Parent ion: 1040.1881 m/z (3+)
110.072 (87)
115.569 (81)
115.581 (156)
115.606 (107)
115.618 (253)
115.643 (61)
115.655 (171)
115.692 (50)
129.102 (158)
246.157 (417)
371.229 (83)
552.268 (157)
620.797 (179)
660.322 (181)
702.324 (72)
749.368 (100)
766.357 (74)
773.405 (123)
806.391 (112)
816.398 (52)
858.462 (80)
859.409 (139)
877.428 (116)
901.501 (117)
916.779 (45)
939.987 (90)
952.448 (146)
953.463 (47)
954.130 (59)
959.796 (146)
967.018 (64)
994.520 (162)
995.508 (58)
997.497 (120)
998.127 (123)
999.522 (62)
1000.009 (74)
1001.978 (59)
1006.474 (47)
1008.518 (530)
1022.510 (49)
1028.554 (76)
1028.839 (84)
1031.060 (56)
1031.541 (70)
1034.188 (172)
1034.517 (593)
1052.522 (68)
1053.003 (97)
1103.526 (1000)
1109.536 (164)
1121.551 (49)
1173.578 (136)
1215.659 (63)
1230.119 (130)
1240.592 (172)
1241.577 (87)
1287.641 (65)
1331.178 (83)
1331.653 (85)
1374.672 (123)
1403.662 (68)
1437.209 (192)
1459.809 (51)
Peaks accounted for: 110.07 -> imm H; 246.16 -> y2; 371.23 -> b3; 552.27 -> y11++; 620.80 -> y12++; 660.32 -> b6; 702.32 -> y13++; 749.37 -> y7; 766.36 -> y14++; 773.41 -> b7; 806.39 -> y8; 858.46 -> b15++; 859.41 -> y16++; 877.43 -> y9; 901.50 -> b8; 916.78 -> y25+++; 939.99 -> b16++; 952.45 -> y17++; 959.80 -> y26+++; 999.52 -> b17-H2O++; 1000.01 -> b17-NH3++; 1001.98 -> y18++; 1006.47 -> y10; 1008.52 -> b17++; 1034.19 -> p-H2O+++; 1034.52 -> p-NH3+++; 1052.52 -> y19++; 1103.53 -> y11; 1109.54 -> y20++; 1121.55 -> b19++; 1173.58 -> y21++; 1215.66 -> b11; 1230.12 -> y22++; 1240.59 -> y12; 1287.64 -> y23++; 1374.67 -> y25++; 1403.66 -> y13; 1437.21 -> b26++
Possible peptides:
- KLESSDLKNTVWSVQYHPEAGPGPHDAR [toss-up]
- KIESSDLKNTVWSVQYHPEAGPGPHDAR [toss-up]
These differ only by I and L, which have the same mass.
Observed mass: 3117.542 Da

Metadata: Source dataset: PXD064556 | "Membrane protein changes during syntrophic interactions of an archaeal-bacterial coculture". The study's record names Nitratidesulfovibrio vulgaris str. Hildenborough and Methanococcus maripaludis S2. The enzyme used for digestion was trypsin. MS instrument: Orbitrap Exploris 480 | fragmentation: HCD.